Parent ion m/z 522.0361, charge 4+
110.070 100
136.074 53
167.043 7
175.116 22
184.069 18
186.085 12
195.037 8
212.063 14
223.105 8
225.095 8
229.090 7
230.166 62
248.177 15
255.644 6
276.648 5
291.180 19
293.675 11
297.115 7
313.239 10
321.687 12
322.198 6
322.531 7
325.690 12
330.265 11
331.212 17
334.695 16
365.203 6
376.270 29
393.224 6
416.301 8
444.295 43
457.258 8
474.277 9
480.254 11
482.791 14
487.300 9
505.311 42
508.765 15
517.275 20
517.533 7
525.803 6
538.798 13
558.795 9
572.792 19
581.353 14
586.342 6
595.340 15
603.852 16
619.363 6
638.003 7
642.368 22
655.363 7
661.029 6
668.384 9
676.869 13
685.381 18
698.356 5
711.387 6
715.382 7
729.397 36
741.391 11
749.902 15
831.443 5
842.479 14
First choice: (tmt)-TIHSYQGQVISHEK(tmt) [99%]
Elemental formula: C87[13C]8H151N23[15N]2O27; Theoretical neutral mass: 2084.1420 Da; Precursor mass error: -12.8 ppm; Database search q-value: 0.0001; Protein match: Melanoma inhibitory activity protein 2 (Mia2, Q91ZV0); Neutral mass: 2084.115 Da; Residues the ladder does not order: none
Ion assignments:
* 376.270 = y1 +K(tmt)
* 505.311 = y2 +E
* 642.368 = y3 +H
* 321.687 = y3++
* 729.397 = y4 +S
* 365.203 = y4++
* 842.479 = y5 +I
* 331.212 = b1 +(tmt)-T
* 444.295 = b2 +I
* 581.353 = b3 +H
* 291.180 = b3++
* 668.384 = b4 +S
* 334.695 = b4++
* 831.443 = b5 +Y
* 480.254 = b6++ +Q
* 508.765 = b7++ +G
* 572.792 = b8++ +Q
* 487.300 = y2-H2O
* 711.387 = y4-H2O
* 325.690 = b4-H2O++
* 416.301 = a2
* 517.533 = parent-H2O++++
* 186.085 = internal QG
* 225.095 = internal HS
* 110.070 = immonium H
* 136.074 = immonium Y
* 230.166 = whole tag

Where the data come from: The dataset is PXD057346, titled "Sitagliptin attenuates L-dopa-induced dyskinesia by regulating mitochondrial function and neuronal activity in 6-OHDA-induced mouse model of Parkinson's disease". In terms of species, the sample is from Mus musculus. Recorded for this sample: run type: fraction series; material: striatum; mixed conditions: vehicle + L-dopa and sitagliptin + L-dopa; fraction: fraction 01. Digestion protease: trypsin. Run on Orbitrap Exploris 240, fragmented with HCD.